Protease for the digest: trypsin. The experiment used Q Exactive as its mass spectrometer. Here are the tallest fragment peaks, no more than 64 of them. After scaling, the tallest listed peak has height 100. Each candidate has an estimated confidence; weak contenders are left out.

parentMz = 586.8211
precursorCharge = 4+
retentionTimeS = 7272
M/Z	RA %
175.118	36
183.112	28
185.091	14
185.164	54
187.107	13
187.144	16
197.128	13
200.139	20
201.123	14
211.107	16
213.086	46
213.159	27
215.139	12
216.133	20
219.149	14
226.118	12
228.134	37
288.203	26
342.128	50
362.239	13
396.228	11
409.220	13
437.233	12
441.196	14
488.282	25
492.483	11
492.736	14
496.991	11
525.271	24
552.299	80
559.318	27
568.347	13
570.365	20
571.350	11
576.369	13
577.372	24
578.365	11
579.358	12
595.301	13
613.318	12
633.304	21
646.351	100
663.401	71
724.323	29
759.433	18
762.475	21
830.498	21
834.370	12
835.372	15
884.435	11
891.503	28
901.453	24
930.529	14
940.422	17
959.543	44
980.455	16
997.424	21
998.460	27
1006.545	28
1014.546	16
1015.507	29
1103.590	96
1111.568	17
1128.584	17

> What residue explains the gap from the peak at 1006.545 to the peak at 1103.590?
The separation is 97.045, consistent with proline (P) at residue mass 97.053.

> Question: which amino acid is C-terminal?
Residue: lysine (K).

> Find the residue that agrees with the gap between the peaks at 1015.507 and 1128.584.
The gap equals 113.077 and corresponds to leucine or isoleucine (L/I), which has a residue mass of 113.084.

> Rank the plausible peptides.
LNLDNTKDTLLPDEVSTLSKK
Probability correct: 0.99

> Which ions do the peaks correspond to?
y10 at 1103.590, y10²⁺ at 552.299, y6 at 663.401, int. PDE at 342.128, b2 at 228.134, b9 at 1015.507, y8 at 891.503, y9 at 1006.545, y7 at 762.475, a2 at 200.139, b10 at 1128.584, b10-NH3 at 1111.568, b2-NH3 at 211.107, int. PDEV at 441.196, y5 at 576.369, y3 at 362.239

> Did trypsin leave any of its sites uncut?
2 missed: after K7 and K20.

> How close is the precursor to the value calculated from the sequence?
Error +0.8 ppm vs. calculated m/z 586.8206.